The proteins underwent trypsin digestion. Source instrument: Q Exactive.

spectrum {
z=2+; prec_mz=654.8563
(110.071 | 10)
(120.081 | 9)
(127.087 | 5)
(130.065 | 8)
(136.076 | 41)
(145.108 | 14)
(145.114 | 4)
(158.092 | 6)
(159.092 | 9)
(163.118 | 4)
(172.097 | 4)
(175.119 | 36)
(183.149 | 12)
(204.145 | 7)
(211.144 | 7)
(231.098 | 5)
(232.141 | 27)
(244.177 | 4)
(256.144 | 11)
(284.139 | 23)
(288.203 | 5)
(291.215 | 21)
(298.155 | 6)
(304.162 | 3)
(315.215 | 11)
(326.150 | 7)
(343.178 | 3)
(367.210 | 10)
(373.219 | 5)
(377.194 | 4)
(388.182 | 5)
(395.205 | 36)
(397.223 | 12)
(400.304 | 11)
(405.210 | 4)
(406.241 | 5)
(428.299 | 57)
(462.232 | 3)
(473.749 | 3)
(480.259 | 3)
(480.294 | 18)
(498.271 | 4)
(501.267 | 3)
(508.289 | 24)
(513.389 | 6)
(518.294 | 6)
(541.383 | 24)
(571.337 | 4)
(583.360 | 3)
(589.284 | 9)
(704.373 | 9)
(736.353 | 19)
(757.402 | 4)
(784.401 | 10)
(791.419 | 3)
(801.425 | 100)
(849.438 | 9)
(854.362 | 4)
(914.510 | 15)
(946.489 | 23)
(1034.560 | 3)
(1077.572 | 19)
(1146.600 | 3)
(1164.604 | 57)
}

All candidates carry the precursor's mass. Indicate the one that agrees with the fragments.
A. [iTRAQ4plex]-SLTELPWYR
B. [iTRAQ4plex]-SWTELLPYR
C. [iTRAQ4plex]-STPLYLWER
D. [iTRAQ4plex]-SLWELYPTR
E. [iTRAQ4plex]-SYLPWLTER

Candidate E, [iTRAQ4plex]-SYLPWLTER.

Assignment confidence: confident, 99%
Marked peaks: 136.076 [Y immonium]; 145.108 [intact tag]; 158.092 [y1-NH3]; 159.092 [W immonium]; 175.119 [y1]; 183.149 [int. LP-CO]; 204.145 [a1]; 211.144 [int. LP]; 231.098 [int. TE]; 232.141 [b1]; 256.144 [int. PW-CO]; 284.139 [int. PW]; 304.162 [y2]; 367.210 [a2]; 377.194 [b2-H2O]; 388.182 [y3-NH3]; 395.205 [b2]; 397.223 [int. LPW]; 405.210 [y3]; 480.294 [a3]; 498.271 [int. PWLT]; 501.267 [y4-NH3]; 508.289 [b3]; 518.294 [y4]; 704.373 [y5]; 784.401 [y6-NH3]; 791.419 [b5]; 801.425 [y6]; 914.510 [y7]; 1077.572 [y8]